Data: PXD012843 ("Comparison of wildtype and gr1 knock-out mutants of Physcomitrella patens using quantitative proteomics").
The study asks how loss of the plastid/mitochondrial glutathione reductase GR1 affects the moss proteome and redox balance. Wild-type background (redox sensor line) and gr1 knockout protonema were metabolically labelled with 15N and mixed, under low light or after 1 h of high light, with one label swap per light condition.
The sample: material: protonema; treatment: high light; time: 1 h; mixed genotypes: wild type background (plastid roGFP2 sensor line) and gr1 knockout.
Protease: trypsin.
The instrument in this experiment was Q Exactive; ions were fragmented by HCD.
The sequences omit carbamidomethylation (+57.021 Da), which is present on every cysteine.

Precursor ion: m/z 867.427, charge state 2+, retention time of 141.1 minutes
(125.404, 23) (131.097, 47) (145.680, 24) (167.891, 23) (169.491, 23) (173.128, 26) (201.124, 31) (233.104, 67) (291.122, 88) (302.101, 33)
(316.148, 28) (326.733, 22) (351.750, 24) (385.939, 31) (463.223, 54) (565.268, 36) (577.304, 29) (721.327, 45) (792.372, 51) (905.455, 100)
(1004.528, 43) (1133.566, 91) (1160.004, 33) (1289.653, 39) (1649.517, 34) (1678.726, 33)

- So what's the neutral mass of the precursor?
  Take the m/z, subtract 1.00728, multiply what remains by 2, and you get 1732.839 Da.

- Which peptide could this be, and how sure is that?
  VTDEGVEVLASEVDGSK
Estimated confidence: 99%

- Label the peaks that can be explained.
  y_7 = 721.327, y_8 +A = 792.372, y_9 +L = 905.455, y_10 +V = 1004.528, y_11 +E = 1133.566, y_13 +GV = 1289.653, b_2 +VT = 201.124, b_3 +D = 316.148, a_2 = 173.128

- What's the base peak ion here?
  The ion y_9 accounts for m/z 905.455: the last 9 residues (LASEVDGSK), charge 1+.